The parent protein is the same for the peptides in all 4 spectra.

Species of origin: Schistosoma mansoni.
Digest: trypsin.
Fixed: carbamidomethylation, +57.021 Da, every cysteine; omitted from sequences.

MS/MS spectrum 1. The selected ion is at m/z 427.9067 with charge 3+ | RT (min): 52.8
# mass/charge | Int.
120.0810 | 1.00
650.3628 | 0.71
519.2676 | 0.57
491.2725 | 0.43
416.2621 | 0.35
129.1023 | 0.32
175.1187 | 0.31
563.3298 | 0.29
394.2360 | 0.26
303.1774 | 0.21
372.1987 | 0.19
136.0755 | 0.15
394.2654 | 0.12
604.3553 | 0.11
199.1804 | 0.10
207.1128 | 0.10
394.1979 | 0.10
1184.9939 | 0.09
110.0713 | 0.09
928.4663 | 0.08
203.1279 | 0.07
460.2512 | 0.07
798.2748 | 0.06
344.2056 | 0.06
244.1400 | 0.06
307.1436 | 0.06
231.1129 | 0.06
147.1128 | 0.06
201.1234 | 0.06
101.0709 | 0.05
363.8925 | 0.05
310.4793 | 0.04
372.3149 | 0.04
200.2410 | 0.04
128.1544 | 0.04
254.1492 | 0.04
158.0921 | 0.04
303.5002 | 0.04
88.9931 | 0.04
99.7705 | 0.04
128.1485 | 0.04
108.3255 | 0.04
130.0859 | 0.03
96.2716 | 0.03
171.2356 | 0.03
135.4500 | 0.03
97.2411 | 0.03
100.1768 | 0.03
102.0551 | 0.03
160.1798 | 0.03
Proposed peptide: SRQFLSFLQR [99%]
Annotation: 101.0709 is imm(Q); 120.0810 is imm(F); 158.0921 is y1-NH3; 175.1187 is y1; 201.1234 is int LS; 244.1400 is b2; 303.1774 is y2; 344.2056 is a3; 372.1987 is b3; 416.2621 is y3; 491.2725 is a4; 519.2676 is b4; 563.3298 is y4; 650.3628 is y5

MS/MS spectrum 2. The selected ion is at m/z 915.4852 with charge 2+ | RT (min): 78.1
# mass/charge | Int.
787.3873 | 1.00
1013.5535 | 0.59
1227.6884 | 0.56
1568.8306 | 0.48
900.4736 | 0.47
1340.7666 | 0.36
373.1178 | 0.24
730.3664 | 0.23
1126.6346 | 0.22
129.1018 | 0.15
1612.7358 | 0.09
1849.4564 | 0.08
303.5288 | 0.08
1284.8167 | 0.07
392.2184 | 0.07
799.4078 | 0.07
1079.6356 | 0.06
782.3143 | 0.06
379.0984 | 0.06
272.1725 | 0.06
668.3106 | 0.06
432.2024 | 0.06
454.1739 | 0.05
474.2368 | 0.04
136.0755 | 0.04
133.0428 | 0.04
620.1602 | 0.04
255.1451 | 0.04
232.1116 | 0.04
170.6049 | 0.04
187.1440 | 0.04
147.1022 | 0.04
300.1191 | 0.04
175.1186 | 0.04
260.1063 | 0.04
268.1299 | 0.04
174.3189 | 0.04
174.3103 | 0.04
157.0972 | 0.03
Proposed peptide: ETCVITLLLGGIQCPR [99%]
Annotation: 133.0428 is imm(C(cam)); 175.1186 is y1; 232.1116 is int CV-CO; 255.1451 is y2-NH3; 260.1063 is int CV; 272.1725 is y2; 373.1178 is b3-H2O; 432.2024 is y3; 474.2368 is int TCVI; 730.3664 is y6; 787.3873 is y7; 799.4078 is b7-H2O; 900.4736 is y8; 1013.5535 is y9; 1126.6346 is y10; 1227.6884 is y11; 1340.7666 is y12

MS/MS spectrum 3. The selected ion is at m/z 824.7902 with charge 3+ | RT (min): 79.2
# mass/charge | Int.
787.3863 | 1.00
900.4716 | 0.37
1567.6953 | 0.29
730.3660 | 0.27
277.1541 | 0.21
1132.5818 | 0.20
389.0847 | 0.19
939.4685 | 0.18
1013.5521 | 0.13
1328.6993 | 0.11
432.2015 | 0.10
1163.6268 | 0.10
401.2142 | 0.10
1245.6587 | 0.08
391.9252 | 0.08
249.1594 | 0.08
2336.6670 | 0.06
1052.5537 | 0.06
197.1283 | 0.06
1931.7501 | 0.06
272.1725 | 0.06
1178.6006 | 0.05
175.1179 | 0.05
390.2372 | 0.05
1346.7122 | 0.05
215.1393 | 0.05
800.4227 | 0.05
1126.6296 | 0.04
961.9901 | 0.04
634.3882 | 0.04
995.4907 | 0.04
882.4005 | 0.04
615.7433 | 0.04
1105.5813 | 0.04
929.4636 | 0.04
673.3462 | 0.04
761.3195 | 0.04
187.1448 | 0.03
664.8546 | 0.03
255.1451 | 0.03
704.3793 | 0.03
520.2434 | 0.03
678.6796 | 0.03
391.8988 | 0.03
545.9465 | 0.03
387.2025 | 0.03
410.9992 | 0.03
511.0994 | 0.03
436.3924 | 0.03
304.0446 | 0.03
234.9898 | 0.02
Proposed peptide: IYIPRETCVITLLLGGIQCPR [99%]
Annotation: 175.1179 is y1; 187.1448 is int IT-CO; 197.1283 is int IT-H2O; 215.1393 is int IT; 249.1594 is a2; 255.1451 is y2-NH3; 272.1725 is y2; 277.1541 is b2; 390.2372 is b3; 432.2015 is y3; 664.8546 is b11-H2O^2; 673.3462 is y5; 730.3660 is y6; 787.3863 is y7; 900.4716 is y8; 1013.5521 is y9; 1126.6296 is y10; 1132.5818 is b9; 1245.6587 is b10; 1328.6993 is b11-H2O; 1346.7122 is b11

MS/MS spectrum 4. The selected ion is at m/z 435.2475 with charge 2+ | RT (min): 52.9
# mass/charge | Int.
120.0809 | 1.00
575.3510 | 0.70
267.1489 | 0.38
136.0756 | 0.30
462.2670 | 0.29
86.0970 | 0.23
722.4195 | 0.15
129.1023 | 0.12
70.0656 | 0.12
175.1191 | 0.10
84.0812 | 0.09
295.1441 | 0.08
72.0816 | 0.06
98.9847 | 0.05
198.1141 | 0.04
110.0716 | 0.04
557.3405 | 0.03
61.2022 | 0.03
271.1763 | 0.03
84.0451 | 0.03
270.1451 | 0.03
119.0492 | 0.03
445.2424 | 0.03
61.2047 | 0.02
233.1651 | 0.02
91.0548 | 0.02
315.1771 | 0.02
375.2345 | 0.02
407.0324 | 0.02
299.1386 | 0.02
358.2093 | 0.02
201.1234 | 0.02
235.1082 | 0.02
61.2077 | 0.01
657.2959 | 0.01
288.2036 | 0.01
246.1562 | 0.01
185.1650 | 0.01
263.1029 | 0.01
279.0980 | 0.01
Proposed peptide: FFLSSIR [99%]
Annotation: 86.0970 is imm(L/I); 120.0809 is imm(F); 175.1191 is y1; 201.1234 is int LS; 267.1489 is a2; 271.1763 is y2-NH3; 288.2036 is y2; 295.1441 is b2; 358.2093 is y3-NH3; 375.2345 is y3; 445.2424 is y4-NH3; 462.2670 is y4; 557.3405 is y5-H2O; 575.3510 is y5; 722.4195 is y6

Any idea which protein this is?
Staphylococcal nuclease domain-containing protein (A0A5K4F452).

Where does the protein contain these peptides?
FFLSSIR (383-389), SRQFLSFLQR (527-536), IYIPRETCVITLLLGGIQCPR (555-575), ETCVITLLLGGIQCPR (560-575).

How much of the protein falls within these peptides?
In residues: 38 of 1025, or 4%.